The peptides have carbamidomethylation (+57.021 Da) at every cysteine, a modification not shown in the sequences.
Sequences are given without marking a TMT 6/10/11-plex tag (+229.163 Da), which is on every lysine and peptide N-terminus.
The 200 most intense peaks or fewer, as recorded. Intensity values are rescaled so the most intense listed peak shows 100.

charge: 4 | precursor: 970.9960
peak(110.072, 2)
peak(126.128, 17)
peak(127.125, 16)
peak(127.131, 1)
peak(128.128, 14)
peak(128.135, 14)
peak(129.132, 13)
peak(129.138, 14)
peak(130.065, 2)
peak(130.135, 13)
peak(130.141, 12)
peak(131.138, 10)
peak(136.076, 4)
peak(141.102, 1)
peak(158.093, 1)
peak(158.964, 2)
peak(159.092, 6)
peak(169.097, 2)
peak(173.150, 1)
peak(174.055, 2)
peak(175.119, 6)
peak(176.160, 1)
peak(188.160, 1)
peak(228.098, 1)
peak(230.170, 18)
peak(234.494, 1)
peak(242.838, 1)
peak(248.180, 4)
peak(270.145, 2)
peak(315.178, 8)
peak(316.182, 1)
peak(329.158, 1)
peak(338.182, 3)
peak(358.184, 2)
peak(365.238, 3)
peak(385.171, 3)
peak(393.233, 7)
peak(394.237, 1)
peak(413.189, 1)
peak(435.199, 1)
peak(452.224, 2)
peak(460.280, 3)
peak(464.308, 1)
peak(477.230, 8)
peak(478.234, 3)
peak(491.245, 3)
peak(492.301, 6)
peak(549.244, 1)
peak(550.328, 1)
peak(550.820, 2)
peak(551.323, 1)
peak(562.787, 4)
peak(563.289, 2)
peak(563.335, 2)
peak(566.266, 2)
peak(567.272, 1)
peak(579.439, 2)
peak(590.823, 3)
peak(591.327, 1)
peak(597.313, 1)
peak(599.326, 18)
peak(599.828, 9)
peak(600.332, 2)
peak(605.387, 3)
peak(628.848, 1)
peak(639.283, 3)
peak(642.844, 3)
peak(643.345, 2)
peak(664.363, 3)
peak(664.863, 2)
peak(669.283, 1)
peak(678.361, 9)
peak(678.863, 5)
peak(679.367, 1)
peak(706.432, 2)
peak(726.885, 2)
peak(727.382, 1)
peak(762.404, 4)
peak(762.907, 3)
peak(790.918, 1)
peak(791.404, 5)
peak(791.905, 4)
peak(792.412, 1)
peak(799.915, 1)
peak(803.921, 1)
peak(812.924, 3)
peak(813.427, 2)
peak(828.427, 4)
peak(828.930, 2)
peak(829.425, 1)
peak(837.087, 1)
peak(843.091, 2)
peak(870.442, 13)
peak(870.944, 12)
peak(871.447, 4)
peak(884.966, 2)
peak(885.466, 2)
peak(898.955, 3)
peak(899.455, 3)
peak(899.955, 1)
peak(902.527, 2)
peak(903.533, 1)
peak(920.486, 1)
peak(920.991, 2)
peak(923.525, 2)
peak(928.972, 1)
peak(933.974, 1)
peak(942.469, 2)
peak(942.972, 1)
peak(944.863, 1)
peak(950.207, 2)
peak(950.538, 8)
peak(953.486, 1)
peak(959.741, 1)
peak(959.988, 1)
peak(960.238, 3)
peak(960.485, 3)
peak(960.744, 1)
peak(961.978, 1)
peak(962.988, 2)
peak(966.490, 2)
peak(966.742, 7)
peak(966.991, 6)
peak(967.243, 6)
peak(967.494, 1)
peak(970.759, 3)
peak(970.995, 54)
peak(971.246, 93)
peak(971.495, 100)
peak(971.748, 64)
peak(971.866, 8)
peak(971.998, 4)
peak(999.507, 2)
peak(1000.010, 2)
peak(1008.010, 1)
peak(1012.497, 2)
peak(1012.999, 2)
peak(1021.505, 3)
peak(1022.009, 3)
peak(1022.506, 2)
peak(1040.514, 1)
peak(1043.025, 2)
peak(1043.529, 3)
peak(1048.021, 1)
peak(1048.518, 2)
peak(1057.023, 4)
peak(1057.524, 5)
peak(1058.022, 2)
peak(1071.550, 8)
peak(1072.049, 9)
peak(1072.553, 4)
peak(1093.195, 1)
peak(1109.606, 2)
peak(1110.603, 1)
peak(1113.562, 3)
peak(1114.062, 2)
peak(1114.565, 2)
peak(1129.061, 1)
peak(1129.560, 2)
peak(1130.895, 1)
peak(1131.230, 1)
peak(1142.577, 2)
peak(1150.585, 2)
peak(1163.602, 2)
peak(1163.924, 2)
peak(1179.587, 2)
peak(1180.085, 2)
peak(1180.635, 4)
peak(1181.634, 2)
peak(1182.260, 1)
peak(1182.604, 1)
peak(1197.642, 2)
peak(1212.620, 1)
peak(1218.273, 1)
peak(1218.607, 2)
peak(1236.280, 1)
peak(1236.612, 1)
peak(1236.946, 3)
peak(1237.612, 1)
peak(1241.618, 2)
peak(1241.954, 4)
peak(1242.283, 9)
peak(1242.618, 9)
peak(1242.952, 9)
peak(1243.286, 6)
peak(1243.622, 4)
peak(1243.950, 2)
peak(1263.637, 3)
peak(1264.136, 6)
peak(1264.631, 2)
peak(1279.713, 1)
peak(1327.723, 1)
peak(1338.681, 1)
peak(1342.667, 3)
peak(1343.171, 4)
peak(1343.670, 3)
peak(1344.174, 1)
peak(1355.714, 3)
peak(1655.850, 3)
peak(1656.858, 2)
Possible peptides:
* YVLTGRYDSAPATDGSGTALGW(+31.99)TVAWKNNYR, probability 0.85
* something unlisted, probability 0.15
Modifications: dioxidation on W22
Chemical formula: C168[13C]8H264N44[15N]2O53
Theoretical neutral mass: 3879.9586 Da
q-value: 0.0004
Protein match: Streptavidin (P22629)
Position in protein: 78-108
Species: Streptomyces avidinii
Residues whose order the peaks leave open: G5-R6, Y7-D8, G17-T18, W22-T23
Fragment ions:
126.128: tag reporter
127.125: tag reporter
127.131: tag reporter
128.128: tag reporter
128.135: tag reporter
129.132: tag reporter
129.138: tag reporter
130.135: tag reporter
130.141: tag reporter
131.138: tag reporter
136.076: imm. Y
141.102: AP-CO internal
158.093: y1-NH3
159.092: imm. W
169.097: AP internal
175.119: y1
230.170: whole tag
270.145: PAT internal
315.178: TGR internal
316.182: TGR internal iso1
338.182: y2
365.238: a1
385.171: PATD internal
393.233: b1
394.237: b1 iso1
435.199: y3-NH3
452.224: y3
460.280: b6 2+
464.308: a2
492.301: b2
549.244: y4-NH3
566.266: y4
567.272: y4 iso1
590.823: y7 2+
591.327: y7 2+ iso1
599.326: b8 2+
599.828: b8 2+ iso1
600.332: b8 2+ iso2
605.387: b3
642.844: b9 2+
643.345: b9 2+ iso1
678.361: b10 2+
678.863: b10 2+ iso1
679.367: b10 2+ iso2
706.432: b4
726.885: b11 2+
727.382: b11 2+ iso1
762.404: b12 2+
762.907: b12 2+ iso1
790.918: y10-H2O 2+
791.404: y10-NH3 2+
791.905: y10-NH3 2+ iso1
792.412: y10-NH3 2+ iso2
799.915: y10 2+
803.921: b13-H2O 2+
812.924: b13 2+
813.427: b13 2+ iso1
828.427: y11 2+
828.930: y11 2+ iso1
829.425: y11 2+ iso2
870.442: b14 2+
870.944: b14 2+ iso1
871.447: b14 2+ iso2
884.966: y12 2+
885.466: y12 2+ iso1
898.955: b15 2+
899.455: b15 2+ iso1
899.955: b15 2+ iso2
902.527: b6-NH3
903.533: b6-NH3 iso1
920.486: y13 2+
920.991: y13 2+ iso1
923.525: y5
942.469: b16 2+
942.972: b16 2+ iso1
961.978: b17-H2O 2+
966.490: precursor-H2O 4+
966.742: precursor-NH3 4+
966.991: precursor-NH3 4+ iso1
967.243: precursor-NH3 4+ iso2
967.494: precursor-NH3 4+ iso3
970.995: precursor 4+
971.246: precursor 4+ iso1
971.495: precursor 4+ iso2
971.748: precursor 4+ iso3
1012.497: b18-H2O 2+
1012.999: b18-H2O 2+ iso1
1021.505: b18 2+
1022.009: b18 2+ iso1
1022.506: b18 2+ iso2
1048.021: b19-H2O 2+
1048.518: b19-H2O 2+ iso1
1057.023: b19 2+
1057.524: b19 2+ iso1
1058.022: b19 2+ iso2
1071.550: y17 2+
1072.049: y17 2+ iso1
1072.553: y17 2+ iso2
1109.606: y6
1110.603: y6 iso1
1113.562: b20 2+
1114.062: b20 2+ iso1
1114.565: b20 2+ iso2
1129.061: y18 2+
1129.560: y18 2+ iso1
1179.587: y19 2+
1180.085: y19 2+ iso1
1180.635: y7
1181.634: y7 iso1
1197.642: b8
1236.280: b30 3+
1236.612: b30 3+ iso1
1236.946: b30 3+ iso2
1263.637: y21 2+
1264.136: y21 2+ iso1
1264.631: y21 2+ iso2
1279.713: y8
1327.723: a10
1338.681: b10-NH3
1342.667: y23 2+
1343.171: y23 2+ iso1
1343.670: y23 2+ iso2
1344.174: y23 2+ iso3
1355.714: b10
1655.850: y11
1656.858: y11 iso1

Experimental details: The biological source of the sample is Mus musculus. The sample: material: CD4+ T cell blasts; extract: streptavidin affinity purification; mixed: p110δ-AviTag vs control pull-down, unstimulated vs TCR-stimulated. The proteins underwent trypsin digestion. MS instrument: Q Exactive Plus | fragmentation: HCD.